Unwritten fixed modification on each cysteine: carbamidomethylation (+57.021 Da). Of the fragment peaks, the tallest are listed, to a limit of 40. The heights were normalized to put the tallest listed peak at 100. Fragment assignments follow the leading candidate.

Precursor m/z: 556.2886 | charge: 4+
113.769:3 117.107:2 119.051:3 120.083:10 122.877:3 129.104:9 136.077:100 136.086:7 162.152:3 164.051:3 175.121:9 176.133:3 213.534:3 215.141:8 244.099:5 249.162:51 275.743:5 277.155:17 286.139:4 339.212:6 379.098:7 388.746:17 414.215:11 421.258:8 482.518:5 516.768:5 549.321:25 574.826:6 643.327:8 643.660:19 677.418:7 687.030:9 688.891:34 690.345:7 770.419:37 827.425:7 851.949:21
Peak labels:
  136.077 Y immonium
  249.162 a2
  770.419 y12++
  688.891 y11++
  851.949 y13++
  277.155 b2
  120.083 F immonium
  175.121 y1
  687.030 y16+++
  421.258 y3
First choice: YLENYYDLKKDVKQ[+0.9840]FVR
Probability: 50%
Could also be: YLEN[+0.9840]YYDLKKDVKQFVR - 25%; YLENYYDLKKDVKQFVR via the M+1 peak - 15%
From protein: Stromelysin-1 (MMP3, P08254)
Taxon: Homo sapiens
Neutral mass: 2221.125 Da

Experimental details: Sample from Homo sapiens. Protease used: trypsin. Fragmentation was done with HCD.